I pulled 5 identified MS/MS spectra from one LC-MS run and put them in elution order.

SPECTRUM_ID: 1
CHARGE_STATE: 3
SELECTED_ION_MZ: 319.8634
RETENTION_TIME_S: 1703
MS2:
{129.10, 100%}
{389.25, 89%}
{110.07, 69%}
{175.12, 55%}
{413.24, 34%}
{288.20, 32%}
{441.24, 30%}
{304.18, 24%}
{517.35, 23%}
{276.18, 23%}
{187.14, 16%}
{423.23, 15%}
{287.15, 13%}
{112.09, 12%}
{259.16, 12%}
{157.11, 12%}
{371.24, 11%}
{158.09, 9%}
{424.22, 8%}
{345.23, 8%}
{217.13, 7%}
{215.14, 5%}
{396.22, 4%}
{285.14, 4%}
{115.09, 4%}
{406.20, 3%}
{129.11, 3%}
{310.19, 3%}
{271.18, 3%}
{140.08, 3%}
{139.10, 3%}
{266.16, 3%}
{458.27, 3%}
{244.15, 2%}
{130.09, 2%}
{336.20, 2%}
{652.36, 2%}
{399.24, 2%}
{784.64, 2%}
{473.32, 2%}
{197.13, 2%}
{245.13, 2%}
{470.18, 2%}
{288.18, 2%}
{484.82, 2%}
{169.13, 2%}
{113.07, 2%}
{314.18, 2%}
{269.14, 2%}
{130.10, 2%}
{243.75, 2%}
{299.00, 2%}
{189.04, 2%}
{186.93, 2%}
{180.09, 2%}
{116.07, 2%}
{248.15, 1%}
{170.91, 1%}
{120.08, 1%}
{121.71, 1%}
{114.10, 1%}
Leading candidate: RFHKTLR, 99%
Calculated monoisotopic mass: 956.5668 Da
Mass error: +1.6 ppm
Source protein: Hexokinase-1 (HK1, P19367)
Species: Homo sapiens
Neutral mass: 956.568 Da
Order not shown by the fragments: R1-F2
Annotated peaks: 175.12 is y1, 288.20 is y2, 389.25 is y3, 517.35 is y4, 304.18 is b2, 441.24 is b3, 157.11 is y1-H2O, 158.09 is y1-NH3, 271.18 is y2-NH3, 371.24 is y3-H2O, 287.15 is b2-NH3, 423.23 is b3-H2O, 129.11 is a1, 276.18 is a2, 413.24 is a3, 187.14 is internal TL-CO, 197.13 is internal TL-H2O, 215.14 is internal TL, 266.16 is internal HK, 285.14 is internal FH, 110.07 is Imm-H, 112.09 is Imm-R-NH3, 120.08 is Imm-F

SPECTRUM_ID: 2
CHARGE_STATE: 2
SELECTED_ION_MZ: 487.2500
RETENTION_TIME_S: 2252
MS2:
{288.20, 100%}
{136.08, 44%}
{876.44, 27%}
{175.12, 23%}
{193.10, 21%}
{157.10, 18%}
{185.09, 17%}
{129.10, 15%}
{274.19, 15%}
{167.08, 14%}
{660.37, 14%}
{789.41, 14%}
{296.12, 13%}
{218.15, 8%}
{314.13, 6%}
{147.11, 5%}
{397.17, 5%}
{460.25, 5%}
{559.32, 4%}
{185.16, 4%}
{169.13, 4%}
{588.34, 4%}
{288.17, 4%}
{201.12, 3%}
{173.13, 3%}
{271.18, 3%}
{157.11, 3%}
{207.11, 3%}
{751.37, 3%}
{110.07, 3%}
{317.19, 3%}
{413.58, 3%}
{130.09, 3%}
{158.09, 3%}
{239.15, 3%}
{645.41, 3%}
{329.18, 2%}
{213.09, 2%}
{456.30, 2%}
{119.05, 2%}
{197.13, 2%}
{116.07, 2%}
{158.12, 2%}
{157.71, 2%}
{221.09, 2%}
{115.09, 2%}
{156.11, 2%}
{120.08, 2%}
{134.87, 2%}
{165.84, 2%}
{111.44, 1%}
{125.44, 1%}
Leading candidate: PSETVGDLR, 99%
Calculated monoisotopic mass: 972.4876 Da
Mass error: -2.2 ppm
Source protein: Tether containing UBX domain for GLUT4 (ASPSCR1, Q9BZE9)
Species: Homo sapiens
Neutral mass: 972.485 Da
Order not shown by the fragments: G6-D7
Annotated peaks: 175.12 is y1, 288.20 is y2, 460.25 is y4, 559.32 is y5, 660.37 is y6, 789.41 is y7, 876.44 is y8, 185.09 is b2, 314.13 is b3, 157.11 is y1-H2O, 158.09 is y1-NH3, 271.18 is y2-NH3, 167.08 is b2-H2O, 296.12 is b3-H2O, 397.17 is b4-H2O, 157.10 is a2, 173.13 is internal TV-CO, 201.12 is internal TV

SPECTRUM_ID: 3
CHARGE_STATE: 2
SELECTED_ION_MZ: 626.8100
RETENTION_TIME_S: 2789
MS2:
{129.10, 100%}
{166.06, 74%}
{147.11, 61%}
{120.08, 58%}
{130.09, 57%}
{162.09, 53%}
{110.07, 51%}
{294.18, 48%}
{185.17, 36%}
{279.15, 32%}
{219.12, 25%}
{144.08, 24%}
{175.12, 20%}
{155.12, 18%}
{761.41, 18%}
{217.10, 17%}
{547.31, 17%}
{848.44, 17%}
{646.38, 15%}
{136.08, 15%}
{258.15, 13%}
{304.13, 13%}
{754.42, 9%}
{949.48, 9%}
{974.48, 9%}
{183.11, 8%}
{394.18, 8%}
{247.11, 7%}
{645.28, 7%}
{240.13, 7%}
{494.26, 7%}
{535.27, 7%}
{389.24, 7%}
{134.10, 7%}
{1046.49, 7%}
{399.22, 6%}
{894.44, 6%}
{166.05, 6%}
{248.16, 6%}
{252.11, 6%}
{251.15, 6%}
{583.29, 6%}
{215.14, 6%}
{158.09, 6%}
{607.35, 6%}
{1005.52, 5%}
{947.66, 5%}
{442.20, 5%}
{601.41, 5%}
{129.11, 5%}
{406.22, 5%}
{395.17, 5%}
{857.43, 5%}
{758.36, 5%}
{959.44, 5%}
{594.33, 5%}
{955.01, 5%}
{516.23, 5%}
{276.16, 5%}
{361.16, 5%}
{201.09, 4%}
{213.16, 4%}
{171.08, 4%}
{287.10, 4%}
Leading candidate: [+42.0106]-FNTSDVSAIEK, 99%
Calculated monoisotopic mass: 1251.5983 Da
Mass error: +5.7 ppm
Source protein: Hexokinase-1 (HK1, P19367)
Species: Homo sapiens
Neutral mass: 1251.605 Da
Order not shown by the fragments: F1-N2, S7-A8
Annotated peaks: 147.11 is y1, 276.16 is y2, 389.24 is y3, 547.31 is y5, 646.38 is y6, 761.41 is y7, 848.44 is y8, 949.48 is y9, 304.13 is b2, 129.10 is y1-H2O, 130.09 is y1-NH3, 258.15 is y2-H2O, 287.10 is b2-NH3, 959.44 is b9-H2O, 162.09 is a1, 120.08 is Imm-F

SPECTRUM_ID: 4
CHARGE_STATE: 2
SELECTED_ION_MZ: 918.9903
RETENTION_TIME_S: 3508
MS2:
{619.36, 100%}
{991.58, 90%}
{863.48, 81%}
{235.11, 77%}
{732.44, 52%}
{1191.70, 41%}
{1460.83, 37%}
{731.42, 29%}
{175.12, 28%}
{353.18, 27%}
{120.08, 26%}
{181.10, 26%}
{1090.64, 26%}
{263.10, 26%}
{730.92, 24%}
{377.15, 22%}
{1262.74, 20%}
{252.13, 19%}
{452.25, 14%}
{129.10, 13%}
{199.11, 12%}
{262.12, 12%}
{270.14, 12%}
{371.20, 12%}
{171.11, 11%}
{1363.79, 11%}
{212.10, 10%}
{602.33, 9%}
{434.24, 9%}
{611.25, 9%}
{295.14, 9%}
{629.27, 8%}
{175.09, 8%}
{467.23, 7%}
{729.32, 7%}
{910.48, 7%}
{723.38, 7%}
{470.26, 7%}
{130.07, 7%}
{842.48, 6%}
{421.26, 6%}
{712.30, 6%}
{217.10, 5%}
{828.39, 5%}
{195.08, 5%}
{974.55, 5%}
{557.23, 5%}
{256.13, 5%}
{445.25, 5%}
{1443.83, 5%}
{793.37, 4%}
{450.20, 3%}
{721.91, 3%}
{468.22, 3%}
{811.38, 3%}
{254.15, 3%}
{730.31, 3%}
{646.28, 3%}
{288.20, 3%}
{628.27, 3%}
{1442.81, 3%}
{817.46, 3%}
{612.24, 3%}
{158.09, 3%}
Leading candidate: DFNPTATVKMLPTFVR, 99%
Calculated monoisotopic mass: 1835.9604 Da
Mass error: +3.1 ppm
Source protein: Hexokinase-1 (HK1, P19367)
Species: Homo sapiens
Neutral mass: 1835.966 Da
Order not shown by the fragments: D1-F2, P12-T13, F14-V15
Annotated peaks: 175.12 is y1, 421.26 is y3, 619.36 is y5, 732.44 is y6, 863.48 is y7, 991.58 is y8, 1090.64 is y9, 1191.70 is y10, 1262.74 is y11, 1363.79 is y12, 1460.83 is y13, 730.92 is y13++, 263.10 is b2, 377.15 is b3, 646.28 is b6, 158.09 is y1-NH3, 602.33 is y5-NH3, 974.55 is y8-NH3, 721.91 is y13-H2O++, 557.23 is b5-H2O, 628.27 is b6-H2O, 729.32 is b7-H2O, 730.31 is b7-NH3, 828.39 is b8-H2O, 235.11 is a2, 171.11 is internal PT-CO, 181.10 is internal PT-H2O, 199.11 is internal PT, 212.10 is internal NP, 252.13 is internal PTA-H2O, 262.12 is internal FN, 270.14 is internal PTA, 371.20 is internal PTAT, 445.25 is internal PTFV, 470.26 is internal PTATV, 120.08 is Imm-F, 731.42 is y13++ iso1

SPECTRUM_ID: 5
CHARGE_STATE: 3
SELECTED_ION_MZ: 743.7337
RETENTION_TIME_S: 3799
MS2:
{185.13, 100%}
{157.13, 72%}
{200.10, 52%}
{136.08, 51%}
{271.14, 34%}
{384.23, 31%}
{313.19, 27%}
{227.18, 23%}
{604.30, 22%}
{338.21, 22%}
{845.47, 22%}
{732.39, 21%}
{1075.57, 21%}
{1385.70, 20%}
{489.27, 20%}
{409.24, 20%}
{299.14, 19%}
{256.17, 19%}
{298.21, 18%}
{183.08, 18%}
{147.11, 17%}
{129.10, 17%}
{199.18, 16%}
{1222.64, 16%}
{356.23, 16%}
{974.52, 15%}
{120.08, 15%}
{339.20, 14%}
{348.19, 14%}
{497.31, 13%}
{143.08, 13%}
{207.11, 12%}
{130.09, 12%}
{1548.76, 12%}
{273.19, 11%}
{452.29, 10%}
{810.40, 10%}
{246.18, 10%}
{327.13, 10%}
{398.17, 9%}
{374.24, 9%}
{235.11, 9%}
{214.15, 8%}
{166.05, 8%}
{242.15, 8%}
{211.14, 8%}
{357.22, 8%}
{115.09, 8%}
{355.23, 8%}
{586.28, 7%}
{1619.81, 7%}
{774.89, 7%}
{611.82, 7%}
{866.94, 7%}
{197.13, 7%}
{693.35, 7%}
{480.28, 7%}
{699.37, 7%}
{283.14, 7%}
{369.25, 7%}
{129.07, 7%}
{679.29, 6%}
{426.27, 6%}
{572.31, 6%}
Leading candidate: IAAQLLAYYFTELKDDQVK, 99%
Calculated monoisotopic mass: 2228.1729 Da
Mass error: +2.9 ppm
Source protein: Hexokinase-1 (HK1, P19367)
Species: Homo sapiens
Neutral mass: 2228.179 Da
Order not shown by the fragments: I1-A2
Annotated peaks: 147.11 is y1, 246.18 is y2, 374.24 is y3, 489.27 is y4, 604.30 is y5, 732.39 is y6, 845.47 is y7, 974.52 is y8, 1075.57 is y9, 1222.64 is y10, 611.82 is y10++, 1385.70 is y11, 693.35 is y11++, 1548.76 is y12, 774.89 is y12++, 1619.81 is y13, 810.40 is y13++, 866.94 is y14++, 185.13 is b2, 256.17 is b3, 384.23 is b4, 497.31 is b5, 129.10 is y1-H2O, 130.09 is y1-NH3, 356.23 is y3-H2O, 357.22 is y3-NH3, 586.28 is y5-H2O, 480.28 is b5-NH3, 157.13 is a2, 115.09 is internal AA-CO, 143.08 is internal AA, 199.18 is internal LL-CO, 200.10 is internal AQ, 207.11 is internal AY-CO, 214.15 is internal QL-CO, 227.18 is internal LL, 235.11 is internal AY, 242.15 is internal QL, 271.14 is internal AAQ, 298.21 is internal LLA, 299.14 is internal YY-CO, 313.19 is internal AQL, 327.13 is internal YY, 348.19 is internal LAY, 355.23 is internal QLL, 398.17 is internal AYY, 426.27 is internal AQLL, 120.08 is Imm-F, 136.08 is Imm-Y

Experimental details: The sample comes from Homo sapiens. enzyme=trypsin. Method used for fragmentation: HCD.